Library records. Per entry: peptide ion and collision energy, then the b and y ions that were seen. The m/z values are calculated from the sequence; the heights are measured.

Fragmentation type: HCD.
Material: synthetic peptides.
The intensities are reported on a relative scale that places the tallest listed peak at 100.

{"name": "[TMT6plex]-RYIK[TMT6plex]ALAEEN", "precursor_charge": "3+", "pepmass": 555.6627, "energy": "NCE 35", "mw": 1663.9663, "mz": [133.061, 510.342, 545.860, 549.335, 602.403, 637.921, 702.442, 766.964], "int": [67.8, 17.9, 32.1, 17.9, 46.4, 39.3, 100.0, 57.1], "ann": ["y1", "b4++", "b5++", "b2", "b6++", "b7++", "b8++", "b9++"]}

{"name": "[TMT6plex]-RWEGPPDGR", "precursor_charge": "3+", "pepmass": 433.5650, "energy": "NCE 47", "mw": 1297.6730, "mz": [175.119, 193.639, 222.614, 232.140, 271.140, 286.679, 347.167, 351.200, 379.711, 386.271, 428.237, 444.220, 476.764, 534.277, 541.273, 598.294, 701.393, 727.337, 758.415, 913.416], "int": [18.0, 12.0, 2.0, 100.0, 1.0, 2.0, 8.0, 17.0, 25.0, 9.0, 10.0, 20.0, 1.0, 2.0, 4.0, 6.0, 2.0, 2.0, 2.0, 1.0], "ann": ["y1", "b1++", "y4++", "y2", "y5++", "b2++", "y3", "b3++", "b4++", "b1", "b5++", "y4", "b6++", "b7++", "y5", "y6", "b3", "y7", "b4", "y8"]}

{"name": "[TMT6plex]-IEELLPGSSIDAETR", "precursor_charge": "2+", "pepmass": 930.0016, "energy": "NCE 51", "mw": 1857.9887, "mz": [175.119, 276.167, 343.254, 405.209, 472.297, 476.246, 591.273, 601.339, 714.424, 827.508, 1032.496], "int": [75.0, 78.0, 63.0, 3.0, 100.0, 36.0, 3.0, 99.0, 27.0, 7.0, 2.0], "ann": ["y1", "y2", "b1", "y3", "b2", "y4", "y5", "b3", "b4", "b5", "y10"]}

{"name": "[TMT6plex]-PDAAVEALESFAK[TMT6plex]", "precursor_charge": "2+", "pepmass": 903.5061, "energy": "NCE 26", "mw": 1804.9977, "mz": [376.276, 442.250, 447.313, 513.287, 584.324, 594.381, 681.413, 683.393, 810.456, 812.435, 883.472, 923.540, 994.577, 996.556, 1125.599, 1212.631, 1222.688, 1293.725, 1359.699, 1364.762, 1430.736], "int": [44.0, 100.0, 26.0, 18.0, 25.0, 14.0, 38.0, 28.0, 24.0, 31.0, 17.0, 17.0, 23.0, 16.0, 15.0, 4.0, 8.0, 5.0, 3.0, 22.0, 5.0], "ann": ["y1", "b2", "y2", "b3", "b4", "y3", "y4", "b5", "y5", "b6", "b7", "y6", "y7", "b8", "b9", "b10", "y9", "y10", "b11", "y11", "b12"]}

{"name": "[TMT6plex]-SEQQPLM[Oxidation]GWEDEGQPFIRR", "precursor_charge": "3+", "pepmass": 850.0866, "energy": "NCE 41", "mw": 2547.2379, "mz": [175.119, 317.202, 331.220, 344.716, 437.256, 444.304, 446.245, 501.778, 559.291, 574.303, 623.812, 688.425, 702.362, 716.852, 745.363, 799.415, 873.505, 912.499, 1002.548, 1059.534, 1116.556, 1117.575, 1187.570, 1246.617], "int": [62.0, 19.0, 3.0, 17.0, 17.0, 3.0, 51.0, 26.0, 5.0, 73.0, 2.0, 10.0, 100.0, 2.0, 4.0, 8.0, 5.0, 11.0, 6.0, 1.0, 1.0, 2.0, 2.0, 2.0], "ann": ["y1", "b1", "y2", "y5++", "y7++", "y3", "b2", "y8++", "y9++", "b3", "y10++", "y5", "b4", "y11++", "y12++", "b5", "y7", "b6", "y8", "b7", "b8", "y9", "b18++", "y10"]}

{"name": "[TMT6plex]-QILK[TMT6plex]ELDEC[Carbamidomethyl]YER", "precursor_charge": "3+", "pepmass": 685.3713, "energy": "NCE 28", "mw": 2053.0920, "mz": [175.119, 358.229, 471.331, 535.852, 584.397, 592.394, 627.255, 649.908, 714.429, 735.858, 756.298, 792.400, 794.444, 848.943, 871.325, 875.976, 940.497, 984.409], "int": [32.0, 13.0, 15.0, 20.0, 4.0, 16.0, 13.0, 100.0, 29.0, 5.0, 43.0, 9.0, 16.0, 17.0, 4.0, 8.0, 34.0, 5.0], "ann": ["y1", "b1", "b4++", "b5++", "b3", "b6++", "y4", "b7++", "b8++", "y9++", "y5", "y10++", "b9++", "y11++", "y6", "b10++", "b11++", "y7"]}